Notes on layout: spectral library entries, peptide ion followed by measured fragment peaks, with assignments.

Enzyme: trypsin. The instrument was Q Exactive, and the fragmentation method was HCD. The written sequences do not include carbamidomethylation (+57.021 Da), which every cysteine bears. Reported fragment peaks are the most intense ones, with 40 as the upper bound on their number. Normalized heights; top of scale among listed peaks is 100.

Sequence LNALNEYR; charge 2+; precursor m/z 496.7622
70.0660 9
72.0815 11
74.0608 4
84.0451 5 imm. E-18
84.0814 5
86.0971 100 imm. L/I
96.7735 6
101.0714 8
127.0866 5
129.1023 15
136.0756 4 imm. Y
143.1179 6
155.0813 4
159.0917 7
170.0601 6
175.1191 10 y(1)
183.1129 9
199.1806 24
200.1391 6 a(2)
211.1074 6 b(2)-17
226.1185 4
227.1755 6
228.1342 20 b(2)
254.1501 6
261.1554 4
272.1729 7
299.1707 9 b(3)
338.1823 8 y(2)
359.2013 8
367.2328 5
559.3198 20
581.2665 20 y(4)
621.8032 5
630.3157 7
658.3871 13
686.8576 6
694.3492 9 y(5)
709.3870 5
765.3882 21 y(6)
879.4350 9 y(7)
Reliability: 0.99

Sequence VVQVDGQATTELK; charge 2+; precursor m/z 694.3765
101.0714 49 imm. Q
120.0811 43
129.1024 30 y(1)-18
133.0610 17
136.0758 24
147.1128 19 y(1)
171.1492 62 a(2)
175.1192 21
185.1648 23
199.1441 39 b(2)
200.1388 25
213.1596 36
228.1344 34
235.1075 18
235.1440 18
263.1025 26
280.1288 45
327.2026 61 b(3)
350.1350 31
415.2198 29 y(8)-18(2+)
421.7036 24
449.2041 25
482.1832 22
534.2947 19
562.2885 21
586.3015 49 y(11)-18(2+)
591.3356 16 y(5)
630.3815 32
662.3737 24 y(6)
675.3415 20
676.3414 22
728.4073 17
832.4318 16
842.4003 100
847.4509 30 y(8)
962.4788 62 y(9)
1061.5475 56 y(10)
1126.5464 17
1172.5781 16 y(11)-17
1189.6038 24 y(11)
Reliability: 0.99

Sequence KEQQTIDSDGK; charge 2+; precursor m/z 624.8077
101.1079 9 a(1)
129.1024 100 y(1)-18
130.0865 8 y(1)-17
147.1127 18 y(1)
175.1186 5
186.1239 10 y(2)-18
200.1403 5
204.1343 82 y(2)
212.1390 5
240.0984 5
240.1343 21 b(2)-18
258.1454 8 b(2)
319.1609 9 y(3)
368.1956 5 b(3)-18
386.2040 6 b(3)
406.1929 39 y(4)
413.2031 26
487.2302 6 y(9)-18(2+)
521.2200 24 y(5)
566.2933 26
571.7769 5
588.2778 6
606.2915 13
607.2907 14
607.7801 5
615.8027 22 prec-18(2+)
616.2964 44 prec-17(2+)
634.3016 10 y(6)
710.3843 5 b(6)-18
728.3979 8 b(6)
735.3502 22 y(7)
843.4194 21 b(7)
845.4042 5 y(8)-18
846.3870 7 y(8)-17
863.4110 14 y(8)
974.4470 14 y(9)-17
991.4710 19 y(9)
1045.4781 33 b(9)
1102.5038 9 b(10)
1120.5138 29 y(10)
Reliability: 0.99

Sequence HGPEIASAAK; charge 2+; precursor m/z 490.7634
70.0658 19 imm. P
72.0817 4
84.0814 21 imm. K-17
86.0971 12 imm. L/I
96.7729 13
96.7795 5
101.0715 9
110.0716 100 imm. H
129.1023 36 y(1)-18
130.0865 16 y(1)-17
133.0437 4
143.1186 5
147.1128 39 y(1)
157.0428 5
167.0932 9 a(2)
175.1190 25
185.0384 10
187.0715 17
195.0876 58 b(2)
201.1232 17 y(2)-17
216.1138 12
218.1502 14 y(2)
229.1168 16
245.0764 27
246.1810 19
271.1768 5 y(3)-18
315.1808 22
316.1852 51
343.1750 5
344.1797 20
376.2208 5 y(4)
426.8007 15
447.2559 4 y(5)
481.7541 12 prec-18(2+)
566.2607 5
763.3699 9 b(8)
786.4323 22 y(8)
797.3320 10
834.4130 10 b(9)
843.4586 31 y(9)
Reliability: 0.99